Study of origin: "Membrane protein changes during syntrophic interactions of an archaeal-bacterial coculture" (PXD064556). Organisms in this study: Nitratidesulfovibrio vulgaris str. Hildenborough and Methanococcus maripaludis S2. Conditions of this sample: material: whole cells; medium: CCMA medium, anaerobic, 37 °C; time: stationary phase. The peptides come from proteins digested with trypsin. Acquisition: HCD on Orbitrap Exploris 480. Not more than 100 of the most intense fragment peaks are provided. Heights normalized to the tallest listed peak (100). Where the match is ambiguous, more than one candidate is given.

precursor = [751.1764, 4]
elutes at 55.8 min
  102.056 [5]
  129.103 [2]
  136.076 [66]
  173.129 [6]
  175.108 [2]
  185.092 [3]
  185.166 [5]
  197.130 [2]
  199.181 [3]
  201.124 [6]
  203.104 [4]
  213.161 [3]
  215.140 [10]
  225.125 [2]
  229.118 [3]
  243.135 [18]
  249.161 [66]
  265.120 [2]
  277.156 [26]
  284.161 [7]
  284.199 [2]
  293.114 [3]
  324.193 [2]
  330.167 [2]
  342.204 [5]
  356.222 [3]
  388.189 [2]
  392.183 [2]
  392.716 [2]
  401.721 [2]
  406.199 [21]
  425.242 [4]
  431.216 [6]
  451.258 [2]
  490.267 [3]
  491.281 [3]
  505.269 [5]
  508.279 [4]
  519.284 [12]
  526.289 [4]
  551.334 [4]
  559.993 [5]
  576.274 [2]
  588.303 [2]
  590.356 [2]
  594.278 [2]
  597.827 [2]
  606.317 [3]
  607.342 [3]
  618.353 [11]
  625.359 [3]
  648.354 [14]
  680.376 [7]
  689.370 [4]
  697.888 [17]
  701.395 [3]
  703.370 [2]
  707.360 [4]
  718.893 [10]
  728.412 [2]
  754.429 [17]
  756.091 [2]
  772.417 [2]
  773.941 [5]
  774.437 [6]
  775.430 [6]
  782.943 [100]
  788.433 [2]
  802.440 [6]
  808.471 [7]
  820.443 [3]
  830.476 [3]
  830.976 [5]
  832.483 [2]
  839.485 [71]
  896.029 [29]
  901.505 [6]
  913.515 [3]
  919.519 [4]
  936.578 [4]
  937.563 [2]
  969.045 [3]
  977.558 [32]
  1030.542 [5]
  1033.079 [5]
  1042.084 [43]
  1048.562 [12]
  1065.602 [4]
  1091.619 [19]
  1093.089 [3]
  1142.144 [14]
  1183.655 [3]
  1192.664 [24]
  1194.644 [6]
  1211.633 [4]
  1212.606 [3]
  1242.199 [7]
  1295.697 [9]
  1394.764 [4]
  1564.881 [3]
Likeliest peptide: YIELVTTVEYLIGLVTEEKKETFRK
Probability correct: 99%
Alternative assignments: none found
Precursor mass error: +11.4 ppm | Matched intensity: 90% | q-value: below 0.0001 | Source protein: Conserved hypothetical archaeal protein (MMP1586, Q6LWW8) | Protein's organism: Methanococcus maripaludis | Measured neutral mass: 3000.676 Da
Fragment matches: y13^2 (782.943); y14^2 (839.485); a2 (249.161); immonium Y (136.076); y17^2 (1042.084); y16^2 (977.558); y15^2 (896.029); b2 (277.156); y20^2 (1192.664); b3 (406.199); y18^2 (1091.619); IE internal (243.135); y11^2 (697.888); y12^2 (754.429); y19^2 (1142.144); y10^2 (648.354); b4 (519.284); b9 (1048.562); b5 (618.353); IE-CO internal (215.140); y10 (1295.697); y6 (808.471); y5 (680.376); y21^2 (1242.199); b7-H2O (802.440); b8-H2O (901.505); VT internal (201.124); y13-NH3^2 (774.437); TTVE internal (431.216); y9 (1194.644); VT-CO internal (173.129); immonium E (102.056); y13-H2O^2 (773.941); ELV internal (342.204); b9-H2O (1030.542); LV-CO internal (185.166); VEYL internal (505.269); y14-NH3^2 (830.976); y17-H2O^2 (1033.079); y14^3 (559.993); y8 (1065.602); y4 (551.334); y11-NH3^2 (689.370); b10 (1211.633); y11 (1394.764); b8 (919.519); y7 (936.578); TT internal (203.104); y13 (1564.881); b6-H2O (701.395); b7 (820.443); VE internal (229.118); y16-NH3^2 (969.045); EY internal (293.114); LV internal (213.161); y14-H2O^2 (830.476); IEL internal (356.222); TT-H2O internal (185.092); y20-H2O^2 (1183.655); y9^2 (597.827); y1-H2O (129.103); TVE internal (330.167); ELV-H2O internal (324.193); a5 (590.356); IE-H2O internal (225.125); LIG internal (284.199); VEY internal (392.183); TT-CO internal (175.108); EY-CO internal (265.120); b3-H2O (388.189)